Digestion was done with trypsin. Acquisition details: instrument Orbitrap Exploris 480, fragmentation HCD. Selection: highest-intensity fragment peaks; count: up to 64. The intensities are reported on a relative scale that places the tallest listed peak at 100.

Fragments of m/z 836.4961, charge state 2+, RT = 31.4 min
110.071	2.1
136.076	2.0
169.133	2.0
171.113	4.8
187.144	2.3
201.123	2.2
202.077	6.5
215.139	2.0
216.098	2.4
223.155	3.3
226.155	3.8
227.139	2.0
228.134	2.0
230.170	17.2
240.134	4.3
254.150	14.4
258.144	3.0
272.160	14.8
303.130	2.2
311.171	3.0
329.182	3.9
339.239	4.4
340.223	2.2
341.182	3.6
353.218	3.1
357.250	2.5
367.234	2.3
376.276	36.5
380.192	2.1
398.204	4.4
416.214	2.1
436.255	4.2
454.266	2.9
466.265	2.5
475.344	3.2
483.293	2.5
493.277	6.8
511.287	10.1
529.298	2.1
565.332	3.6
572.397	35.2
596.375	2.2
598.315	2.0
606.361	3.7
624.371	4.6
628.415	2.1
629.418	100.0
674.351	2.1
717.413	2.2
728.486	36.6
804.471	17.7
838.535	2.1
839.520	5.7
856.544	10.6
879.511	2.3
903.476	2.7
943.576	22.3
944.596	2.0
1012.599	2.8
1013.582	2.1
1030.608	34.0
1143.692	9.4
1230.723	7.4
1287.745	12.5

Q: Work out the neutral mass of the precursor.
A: In daltons, 1670.978, from (m/z − 1.00728) × 2.

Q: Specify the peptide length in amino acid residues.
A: Length: 15 residues.

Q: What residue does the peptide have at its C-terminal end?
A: K = lysine.

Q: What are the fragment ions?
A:
m/z 171.113: b2
m/z 187.144: internal TL-CO
m/z 201.123: internal SL
m/z 215.139: internal TL
m/z 216.098: internal SQ
m/z 228.134: internal QV
m/z 230.170: intact tag
m/z 240.134: internal LGS-H2O
m/z 254.150: b3-H2O
m/z 258.144: internal LGS
m/z 272.160: b3
m/z 303.130: internal SSQ
m/z 329.182: internal GTLG
m/z 353.218: internal VGPV
m/z 367.234: b4-H2O
m/z 376.276: y1
m/z 416.214: internal LSSQ
m/z 475.344: y2
m/z 511.287: b6-H2O
m/z 529.298: b6
m/z 572.397: y3
m/z 624.371: b7-H2O
m/z 629.418: y4
m/z 728.486: y5
m/z 839.520: y6-NH3
m/z 856.544: y6
m/z 943.576: y7
m/z 1012.599: y8-H2O
m/z 1013.582: y8-NH3
m/z 1030.608: y8
m/z 1143.692: y9
m/z 1230.723: y10
m/z 1287.745: y11

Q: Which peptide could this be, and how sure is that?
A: LGTLGSLSSQVGPVK(tmt) (99%)

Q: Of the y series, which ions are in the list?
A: y1, y2, y3, y4, y5, y6, y7, y8, y9, y10 and y11.